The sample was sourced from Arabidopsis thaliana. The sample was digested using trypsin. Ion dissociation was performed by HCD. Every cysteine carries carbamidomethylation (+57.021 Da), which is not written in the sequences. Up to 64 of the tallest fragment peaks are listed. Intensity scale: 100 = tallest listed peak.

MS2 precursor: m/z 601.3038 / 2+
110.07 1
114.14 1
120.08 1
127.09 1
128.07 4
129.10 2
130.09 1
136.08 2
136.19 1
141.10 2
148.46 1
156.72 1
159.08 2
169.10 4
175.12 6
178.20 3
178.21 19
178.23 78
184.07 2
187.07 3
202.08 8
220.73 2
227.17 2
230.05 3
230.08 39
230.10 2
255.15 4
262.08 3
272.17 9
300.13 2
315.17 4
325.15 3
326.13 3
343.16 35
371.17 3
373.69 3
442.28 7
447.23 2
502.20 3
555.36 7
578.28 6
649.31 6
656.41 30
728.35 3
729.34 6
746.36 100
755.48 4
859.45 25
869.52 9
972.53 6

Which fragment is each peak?
m/z 141.10: int. PA-CO
m/z 159.08: int. AS
m/z 169.10: int. PA
m/z 175.12: y1
m/z 202.08: a2
m/z 227.17: int. IL
m/z 230.08: b2
m/z 315.17: a3
m/z 326.13: b3-NH3
m/z 343.16: b3
m/z 371.17: int. PAMA
m/z 373.69: y7++
m/z 447.23: y4
m/z 578.28: y5
m/z 649.31: y6
m/z 728.35: y7-H2O
m/z 729.34: y7-NH3
m/z 746.36: y7
m/z 859.45: y8
m/z 972.53: y9

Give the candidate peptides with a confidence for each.
NDILPAMASNR
Reliability: very high, 99%
Competing matches: -
Another precursor seems to contribute: GEM[Oxidation]NVTLGIPR/2 at m/z 601.81, with b2 187.07, y2 272.17, y4 442.28, y5 555.36, y6 656.41, y7 755.48, y8 869.52